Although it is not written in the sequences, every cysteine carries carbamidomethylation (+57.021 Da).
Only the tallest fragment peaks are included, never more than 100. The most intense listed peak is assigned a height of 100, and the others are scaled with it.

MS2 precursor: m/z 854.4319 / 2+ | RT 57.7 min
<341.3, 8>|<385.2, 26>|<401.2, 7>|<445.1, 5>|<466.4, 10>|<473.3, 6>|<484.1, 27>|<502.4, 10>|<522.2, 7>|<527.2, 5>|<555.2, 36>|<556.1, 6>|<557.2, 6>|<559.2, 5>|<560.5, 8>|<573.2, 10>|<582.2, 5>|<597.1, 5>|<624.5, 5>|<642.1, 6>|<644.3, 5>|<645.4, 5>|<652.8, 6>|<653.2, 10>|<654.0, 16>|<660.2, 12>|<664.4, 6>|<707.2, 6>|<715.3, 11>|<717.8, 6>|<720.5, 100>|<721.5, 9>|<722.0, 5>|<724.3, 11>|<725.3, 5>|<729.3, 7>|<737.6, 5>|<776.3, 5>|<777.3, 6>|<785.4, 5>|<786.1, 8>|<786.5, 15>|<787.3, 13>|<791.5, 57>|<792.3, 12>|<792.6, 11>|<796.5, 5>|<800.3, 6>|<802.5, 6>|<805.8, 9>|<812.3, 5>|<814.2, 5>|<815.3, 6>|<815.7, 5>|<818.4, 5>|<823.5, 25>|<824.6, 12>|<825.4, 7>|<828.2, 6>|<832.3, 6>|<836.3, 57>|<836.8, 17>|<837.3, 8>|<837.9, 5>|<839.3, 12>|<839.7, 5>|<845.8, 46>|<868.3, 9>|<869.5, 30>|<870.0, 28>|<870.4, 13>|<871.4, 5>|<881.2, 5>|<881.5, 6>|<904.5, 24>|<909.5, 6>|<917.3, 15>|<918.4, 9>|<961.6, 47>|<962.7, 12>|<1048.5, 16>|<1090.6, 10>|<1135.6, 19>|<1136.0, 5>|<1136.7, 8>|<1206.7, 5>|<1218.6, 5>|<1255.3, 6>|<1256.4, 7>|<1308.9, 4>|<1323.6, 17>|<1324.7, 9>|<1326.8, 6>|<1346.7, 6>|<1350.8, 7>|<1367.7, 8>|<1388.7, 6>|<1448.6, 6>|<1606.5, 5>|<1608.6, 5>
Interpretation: [+27.9949]-AATETASSGLAPTHPIR 75%
Observed mass: 1706.849 Da
Annotated peaks: y3 385.2, b4 401.2, b5-H2O 484.1, y4 522.2, b6-H2O 555.2, b6-H2O isotope 556.1, b6 573.2, b7 660.2, y6 720.5, y6 isotope 721.5, b8-H2O 729.3, a9 776.3, y7 791.5, p-H2O^2 845.8, y8 904.5, b10 917.3, b10 isotope 918.4, y9 961.6, y9 isotope 962.7, y10 1048.5, y11 1135.6, y12 1206.7, b14 1323.6, b14 isotope 1324.7

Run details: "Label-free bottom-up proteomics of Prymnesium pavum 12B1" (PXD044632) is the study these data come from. Source organism: Prymnesium parvum. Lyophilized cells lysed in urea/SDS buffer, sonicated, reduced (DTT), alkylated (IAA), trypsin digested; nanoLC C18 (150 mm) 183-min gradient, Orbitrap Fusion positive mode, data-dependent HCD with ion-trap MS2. The digestion used trypsin. Tandem mass spectra were obtained on Orbitrap Fusion by means of CID fragmentation. Fragment m/z values are accurate only to about 0.5.